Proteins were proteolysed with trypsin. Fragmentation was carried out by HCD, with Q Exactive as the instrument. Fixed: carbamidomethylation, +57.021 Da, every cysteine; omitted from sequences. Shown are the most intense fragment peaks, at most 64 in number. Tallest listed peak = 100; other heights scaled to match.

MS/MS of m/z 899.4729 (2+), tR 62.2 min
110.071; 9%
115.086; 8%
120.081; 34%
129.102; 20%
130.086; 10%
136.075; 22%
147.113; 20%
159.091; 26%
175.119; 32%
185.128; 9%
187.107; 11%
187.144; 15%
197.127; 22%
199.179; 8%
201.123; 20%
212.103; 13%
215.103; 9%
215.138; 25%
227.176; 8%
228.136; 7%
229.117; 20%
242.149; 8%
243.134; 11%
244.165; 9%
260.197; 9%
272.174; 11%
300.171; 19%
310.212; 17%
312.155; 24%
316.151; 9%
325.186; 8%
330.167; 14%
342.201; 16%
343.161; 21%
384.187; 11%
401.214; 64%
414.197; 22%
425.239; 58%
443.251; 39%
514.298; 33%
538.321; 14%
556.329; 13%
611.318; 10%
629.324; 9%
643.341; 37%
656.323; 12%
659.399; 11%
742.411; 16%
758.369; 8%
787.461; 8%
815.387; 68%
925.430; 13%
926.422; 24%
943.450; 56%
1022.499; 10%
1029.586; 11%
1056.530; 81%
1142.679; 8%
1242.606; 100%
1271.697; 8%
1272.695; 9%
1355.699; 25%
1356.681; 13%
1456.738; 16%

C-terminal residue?
R = arginine.

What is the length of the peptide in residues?
It has 15 residues.

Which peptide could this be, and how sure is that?
LDITLWLQGDELPER - 99%

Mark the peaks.
imm W = 159.091; y1 = 175.119; int(IT-28) = 187.144; int(IT-18) = 197.127; a2 = 201.123; int(IT) = 215.138; b2 = 229.117; int(LQ) = 242.149; int(EL) = 243.134; int(LW-28) = 272.174; int(LW) = 300.171; int(DIT-18) = 312.155; int(DIT) = 330.167; b3 = 342.201; y3-17 = 384.187; y3 = 401.214; int(LQGD) = 414.197; b4-18 = 425.239; b4 = 443.251; y4 = 514.298; b5-18 = 538.321; b5 = 556.329; y5 = 643.341; b6 = 742.411; y6 = 758.369; y7 = 815.387; y8-18 = 925.430; y8-17 = 926.422; y8 = 943.450; y9 = 1056.530; y10 = 1242.606; y11 = 1355.699; y12 = 1456.738